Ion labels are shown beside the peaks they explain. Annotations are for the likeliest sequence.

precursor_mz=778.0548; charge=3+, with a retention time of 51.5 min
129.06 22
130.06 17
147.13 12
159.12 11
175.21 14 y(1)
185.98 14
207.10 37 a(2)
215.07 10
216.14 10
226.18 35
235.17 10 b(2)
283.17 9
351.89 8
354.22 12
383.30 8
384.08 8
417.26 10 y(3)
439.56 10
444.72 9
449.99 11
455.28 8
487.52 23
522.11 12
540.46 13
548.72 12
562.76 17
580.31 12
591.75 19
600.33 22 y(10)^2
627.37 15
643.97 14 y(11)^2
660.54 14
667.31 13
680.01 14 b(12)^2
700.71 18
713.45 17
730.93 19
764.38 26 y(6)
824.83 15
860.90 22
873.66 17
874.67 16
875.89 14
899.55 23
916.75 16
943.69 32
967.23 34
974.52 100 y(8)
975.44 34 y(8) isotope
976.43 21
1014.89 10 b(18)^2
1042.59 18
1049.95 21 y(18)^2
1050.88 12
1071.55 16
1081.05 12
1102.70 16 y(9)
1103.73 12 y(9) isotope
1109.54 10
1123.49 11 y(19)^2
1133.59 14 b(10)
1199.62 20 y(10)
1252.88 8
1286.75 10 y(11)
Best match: SFPKEKDDVSPQPLMTDLER
Estimated probability: 0.99
Next best: nothing close
Modifications: none
Cleavages seen: 10 of 19
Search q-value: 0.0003
Taxon: Mus musculus
Neutral mass: 2331.143 Da
Order taken from the database: P3-V9, P13-L14, M15-D17

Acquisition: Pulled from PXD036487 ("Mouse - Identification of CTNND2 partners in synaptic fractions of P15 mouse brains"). The sample originates from Mus musculus. Experimental condition: strain: Swiss; material: brain synaptic membrane fraction; time: postnatal day 15. Proteolytic enzyme: trypsin. Spectra from Orbitrap Fusion, fragmentation method HCD. Fragments were measured at unit resolution, so match them within 0.5 m/z.